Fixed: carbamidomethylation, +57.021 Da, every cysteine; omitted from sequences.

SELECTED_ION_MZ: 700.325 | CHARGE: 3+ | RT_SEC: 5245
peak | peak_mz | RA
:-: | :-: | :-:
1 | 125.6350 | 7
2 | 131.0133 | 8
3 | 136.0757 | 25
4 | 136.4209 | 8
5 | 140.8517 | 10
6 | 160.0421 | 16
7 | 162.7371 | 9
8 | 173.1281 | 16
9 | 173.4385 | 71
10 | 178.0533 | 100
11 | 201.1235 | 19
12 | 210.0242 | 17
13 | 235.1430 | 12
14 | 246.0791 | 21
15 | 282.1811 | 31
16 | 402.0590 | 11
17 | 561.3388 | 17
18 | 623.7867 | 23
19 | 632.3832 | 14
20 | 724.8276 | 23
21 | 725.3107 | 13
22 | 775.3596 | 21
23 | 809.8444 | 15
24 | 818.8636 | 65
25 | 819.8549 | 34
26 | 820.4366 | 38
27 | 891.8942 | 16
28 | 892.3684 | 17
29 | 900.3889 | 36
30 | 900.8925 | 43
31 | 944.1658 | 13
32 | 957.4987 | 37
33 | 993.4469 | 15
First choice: LSVYSTSDCEHGMASVISR (confidence 99%)
Modifications: only the fixed ones
Matched intensity: 57%
Bonds covered: 11 of 18
Assignments: {"561.3388": "y5+", "632.3832": "y6+", "820.4366": "y8+", "957.4987": "y9+", "623.7867": "y11++", "724.8276": "y13++", "775.3596": "y14++", "818.8636": "y15++", "900.3889": "y16++", "993.4469": "y18++", "201.1235": "b2+", "809.8444": "y15-H2O++", "891.8942": "y16-NH3++", "282.1811": "b3-H2O+", "725.3107": "b13-H2O++", "173.1281": "a2+", "136.0757": "Y immonium", "900.8925": "y16++ isotope"}

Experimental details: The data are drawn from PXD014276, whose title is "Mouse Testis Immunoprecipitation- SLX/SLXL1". The sample was obtained from Mus musculus. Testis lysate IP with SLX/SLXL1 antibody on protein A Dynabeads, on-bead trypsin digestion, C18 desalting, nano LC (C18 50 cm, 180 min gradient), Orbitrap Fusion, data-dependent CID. Recorded for this sample: material: testis lysate; treatment: SLX/SLXL1 antibody immunoprecipitation. For digestion, trypsin was used. The technique used to fragment the peptides was HCD.